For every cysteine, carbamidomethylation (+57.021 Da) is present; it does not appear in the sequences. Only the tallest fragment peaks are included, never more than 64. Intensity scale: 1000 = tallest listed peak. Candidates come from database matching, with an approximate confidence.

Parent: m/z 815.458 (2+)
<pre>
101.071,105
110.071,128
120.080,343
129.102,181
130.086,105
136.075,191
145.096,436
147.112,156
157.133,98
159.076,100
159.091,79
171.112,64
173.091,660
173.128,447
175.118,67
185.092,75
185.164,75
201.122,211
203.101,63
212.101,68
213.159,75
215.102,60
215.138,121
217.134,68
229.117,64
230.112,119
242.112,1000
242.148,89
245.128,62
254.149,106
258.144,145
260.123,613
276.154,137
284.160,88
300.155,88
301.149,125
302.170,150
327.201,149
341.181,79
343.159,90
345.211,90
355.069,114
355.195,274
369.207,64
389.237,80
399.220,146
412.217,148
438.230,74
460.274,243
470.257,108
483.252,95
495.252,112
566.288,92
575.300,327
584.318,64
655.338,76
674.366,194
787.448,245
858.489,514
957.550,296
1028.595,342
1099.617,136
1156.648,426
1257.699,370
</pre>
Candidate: TASITGAAVALVDALEK (prob. 0.99)
Formula: C71H124N18O25
Calculated monoisotopic mass: 1628.8985 Da
Explained intensity: 76%
Bond coverage: 14 of 16
Precursor neutral mass: 1628.901 Da
Residues whose order the peaks leave open: T1-A2, G6-A7
Labelled peaks:
<pre>
101.071,105 ?
110.071,128 ?
120.080,343 ?
129.102,181 y1-H2O
130.086,105 y1-NH3
136.075,191 ?
145.096,436 a2
147.112,156 y1
157.133,98 ?
159.076,100 internal AS
159.091,79 ?
171.112,64 internal AV
173.091,660 b2
173.128,447 internal SI-CO
175.118,67 ?
185.092,75 ?
185.164,75 internal LV-CO
201.122,211 internal SI
203.101,63 ?
212.101,68 internal TGA-H2O
213.159,75 internal LV
215.102,60 internal VD
215.138,121 internal IT
217.134,68 ?
229.117,64 ?
230.112,119 internal TGA
242.112,1000 b3-H2O
242.148,89 internal AAV
245.128,62 ?
254.149,106 ?
258.144,145 y2-H2O
260.123,613 b3
276.154,137 y2
284.160,88 internal SIT-H2O
300.155,88 internal DAL
301.149,125 internal TGAA
302.170,150 internal SIT
327.201,149 ?
341.181,79 ?
343.159,90 ?
345.211,90 ?
355.069,114 ?
355.195,274 b4-H2O
369.207,64 ?
389.237,80 y3
399.220,146 internal ALVD
412.217,148 ?
438.230,74 ?
460.274,243 y4
470.257,108 ?
483.252,95 ?
495.252,112 ?
566.288,92 ?
575.300,327 y5
584.318,64 ?
655.338,76 b8-H2O
674.366,194 y6
787.448,245 y7
858.489,514 y8
957.550,296 y9
1028.595,342 y10
1099.617,136 ?
1156.648,426 y12
1257.699,370 y13
</pre>

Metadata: Protease used: trypsin. Mass spectrometer: Q Exactive. Where isotope peaks gave a fragment's charge, it was converted to its singly charged m/z.